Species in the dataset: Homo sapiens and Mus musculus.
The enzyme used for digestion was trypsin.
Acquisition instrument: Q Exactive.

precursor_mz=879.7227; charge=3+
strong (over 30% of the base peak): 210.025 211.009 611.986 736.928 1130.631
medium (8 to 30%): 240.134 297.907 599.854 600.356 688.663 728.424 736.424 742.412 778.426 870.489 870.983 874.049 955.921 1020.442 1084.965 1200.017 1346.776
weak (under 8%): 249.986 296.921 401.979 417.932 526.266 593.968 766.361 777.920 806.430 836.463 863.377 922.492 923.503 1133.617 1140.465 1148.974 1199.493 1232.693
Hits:
1. [Gln->pyro-Glu]-QKTQEEGEERAESEQEAYLRED (confidence 90%)
Formula: C107H165N31O47
Calculated monoisotopic mass: 2636.1474 Da
Explained intensity: 9%
Bonds covered: 4 of 21
Protein match: Diablo IAP-binding mitochondrial protein (DIABLO, Q9NR28)
Location: 218-239
Neutral mass: 2636.146 Da
Peak annotations:
* 1084.965 = y18^2
* 874.049 = parent-NH3^3
* 955.921 = y16^2
* 1020.442 = y17^2
* 240.134 = b2